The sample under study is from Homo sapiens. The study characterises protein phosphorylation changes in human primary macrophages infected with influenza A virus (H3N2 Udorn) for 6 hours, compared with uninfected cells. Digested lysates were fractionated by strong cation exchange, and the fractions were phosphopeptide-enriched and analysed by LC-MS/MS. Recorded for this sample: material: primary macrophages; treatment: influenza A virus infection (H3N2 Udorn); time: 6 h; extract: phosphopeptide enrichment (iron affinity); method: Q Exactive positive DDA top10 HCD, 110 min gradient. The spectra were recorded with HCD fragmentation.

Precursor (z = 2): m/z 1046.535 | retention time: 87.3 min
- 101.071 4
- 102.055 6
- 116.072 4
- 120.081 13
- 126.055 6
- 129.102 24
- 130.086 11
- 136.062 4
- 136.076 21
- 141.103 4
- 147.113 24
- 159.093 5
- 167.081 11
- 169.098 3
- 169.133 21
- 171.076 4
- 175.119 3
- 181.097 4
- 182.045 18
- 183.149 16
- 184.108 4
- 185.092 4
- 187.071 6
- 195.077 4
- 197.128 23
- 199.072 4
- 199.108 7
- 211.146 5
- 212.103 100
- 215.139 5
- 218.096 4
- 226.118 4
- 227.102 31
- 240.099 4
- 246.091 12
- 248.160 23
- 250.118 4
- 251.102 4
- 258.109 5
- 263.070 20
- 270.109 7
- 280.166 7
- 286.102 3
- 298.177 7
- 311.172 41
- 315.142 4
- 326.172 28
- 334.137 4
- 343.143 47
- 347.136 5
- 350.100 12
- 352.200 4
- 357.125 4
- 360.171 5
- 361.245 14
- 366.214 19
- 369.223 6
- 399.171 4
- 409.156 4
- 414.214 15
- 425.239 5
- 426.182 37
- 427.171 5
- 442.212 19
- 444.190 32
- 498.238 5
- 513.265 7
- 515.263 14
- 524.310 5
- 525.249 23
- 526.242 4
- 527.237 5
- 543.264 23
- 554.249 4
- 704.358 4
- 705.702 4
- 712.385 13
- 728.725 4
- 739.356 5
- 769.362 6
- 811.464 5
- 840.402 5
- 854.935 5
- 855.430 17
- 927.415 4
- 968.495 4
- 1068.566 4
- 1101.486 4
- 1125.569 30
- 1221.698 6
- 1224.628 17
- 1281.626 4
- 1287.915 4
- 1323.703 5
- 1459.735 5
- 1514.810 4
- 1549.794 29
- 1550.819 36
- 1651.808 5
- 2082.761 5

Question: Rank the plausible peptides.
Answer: VPNMTPEVVGEQVTSYLTK (prob. 0.99)

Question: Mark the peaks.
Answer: {"101.071": "Imm-Q", "102.055": "Imm-E", "129.102": "y1-H2O", "130.086": "y1-NH3", "136.076": "Imm-Y", "147.113": "y1", "169.133": "a2", "197.128": "b2", "248.160": "y2", "311.172": "b3", "326.172": "PEV internal", "343.143": "PNM internal", "347.136": "NMT internal", "361.245": "y3", "414.214": "a4", "425.239": "PEVV internal", "442.212": "b4", "444.190": "PNMT internal", "515.263": "a5", "524.310": "y4", "525.249": "b5-H2O", "526.242": "b5-NH3", "543.264": "b5", "712.385": "y6", "769.362": "b7", "811.464": "y7", "1068.566": "y9", "1125.569": "y10", "1224.628": "y11", "1281.626": "b12", "1323.703": "y12", "1549.794": "y14"}